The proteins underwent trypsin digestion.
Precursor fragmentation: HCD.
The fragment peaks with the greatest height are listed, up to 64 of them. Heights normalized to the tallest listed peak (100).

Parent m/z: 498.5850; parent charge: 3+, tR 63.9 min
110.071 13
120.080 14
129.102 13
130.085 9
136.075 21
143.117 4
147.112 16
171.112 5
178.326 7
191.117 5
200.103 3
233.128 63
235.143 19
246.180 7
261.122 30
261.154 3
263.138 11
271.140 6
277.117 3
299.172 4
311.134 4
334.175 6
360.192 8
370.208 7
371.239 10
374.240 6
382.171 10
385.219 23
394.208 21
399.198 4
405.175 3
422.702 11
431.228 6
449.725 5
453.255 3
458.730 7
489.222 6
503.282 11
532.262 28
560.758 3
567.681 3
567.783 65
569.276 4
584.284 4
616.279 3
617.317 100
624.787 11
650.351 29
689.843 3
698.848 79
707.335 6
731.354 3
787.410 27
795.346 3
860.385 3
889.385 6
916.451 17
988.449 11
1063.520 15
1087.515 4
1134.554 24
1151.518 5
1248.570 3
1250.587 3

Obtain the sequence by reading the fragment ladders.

In neutral form, the 3+ precursor at m/z 498.5850 has a mass of 1492.733 Da.

Reading from the C-terminal end, the y series starts at water plus a proton (19.018):
y1 147.112: +128.094 = K
y2 246.180: +99.068 = V
y3 374.240: +128.060 = Q
y4 503.282: +129.042 = E
y5 650.351: +147.069 = F
y6 787.410: +137.059 = H
y7 916.451: +129.041 = E
y8 1063.520: +147.069 = F
y9 1134.554: +71.034 = A
End of the y ladder to MH+: 359.19 = a stretch that the mass alone does not identify

b ladder as read from the N-terminus, with a proton (1.007) as the base:
b2 261.122: +260.115 = possibly L/I + M(+15.99), or P + Y (order not shown)
b3 360.192: +99.070 = V
b4 431.228: +71.036 = A
b6 707.335: +276.107 = possibly E + F (order not shown)
b ion 1248.570: +541.235 = a stretch that the mass alone does not identify
End of the b ladder to MH+ - H2O: 227.16 = possibly K + V (order not shown)

Sequence with mass gaps: [gap 260.115]VAFEHFEQVK.

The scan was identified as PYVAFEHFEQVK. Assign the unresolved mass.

260.115 = PY (calculated 260.116)
Whole peptide: calculated 1492.735 Da, measured 1492.733.

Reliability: firm, 99%
Peak identities:
147.112 y1
246.180 y2
374.240 y3
503.282 y4
650.351 y5
787.410 y6
394.208 y6(2+)
916.451 y7
458.730 y7(2+)
1063.520 y8
532.262 y8(2+)
1134.554 y9
567.783 y9(2+)
617.317 y10(2+)
698.848 y11(2+)
261.122 b2
360.192 b3
431.228 b4
707.335 b6
422.702 b7(2+)
560.758 b9(2+)
1248.570 b10
624.787 b10(2+)
129.102 y1-18
130.085 y1-17
449.725 y7-18(2+)
689.843 y11-18(2+)
616.279 b10-17(2+)
233.128 a2
143.117 VA-28 internal
171.112 VA internal
235.143 YV-28 internal
263.138 YV internal
277.117 FE internal
334.175 YVA internal
405.175 FEQ internal
110.071 immonium H
120.080 immonium F
136.075 immonium Y